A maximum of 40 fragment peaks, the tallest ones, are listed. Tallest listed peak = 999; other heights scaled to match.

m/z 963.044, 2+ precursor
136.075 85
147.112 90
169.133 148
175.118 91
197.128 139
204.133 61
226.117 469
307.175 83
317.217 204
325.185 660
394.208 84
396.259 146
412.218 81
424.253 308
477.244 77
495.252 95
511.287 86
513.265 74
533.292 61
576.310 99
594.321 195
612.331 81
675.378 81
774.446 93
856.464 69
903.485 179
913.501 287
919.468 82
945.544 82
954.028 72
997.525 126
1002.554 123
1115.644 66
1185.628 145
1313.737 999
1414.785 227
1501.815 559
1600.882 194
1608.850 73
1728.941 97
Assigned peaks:
147.112: y1 +K
204.133: y2 +G
317.217: y3 +L
675.378: y6 +SRN[Deamidated]
774.446: y7 +V
903.485: y8 +E
1002.554: y9 +V
1115.644: y10 +L
1313.737: y12 +PT
1414.785: y13 +T
1501.815: y14 +S
1600.882: y15 +V
1728.941: y16 +Q
913.501: y17^2+ +P
197.128: b2 +VP
325.185: b3 +Q
424.253: b4 +V
511.287: b5 +S
612.331: b6 +T
1608.850: b15
856.464: y16-NH3^2+
307.175: b3-H2O
594.321: b6-H2O
169.133: a2
396.259: a4
954.028: precursor-H2O^2+
226.117: int PQ
412.218: int PQVS
513.265: int PQVST
Proposed sequence: VPQVSTPTLVEVSRN[Deamidated]LGK (secure)
PTMs: deamidation on N15
Formula: C84H145N23O28
Calculated monoisotopic mass: 1924.0629 Da
Organism: Homo sapiens

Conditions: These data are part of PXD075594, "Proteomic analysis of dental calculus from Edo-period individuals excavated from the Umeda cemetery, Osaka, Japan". Sample: Homo sapiens. Peptides were produced with trypsin as the protease. Instrument used: Q Exactive Plus. Fragmentation used: HCD.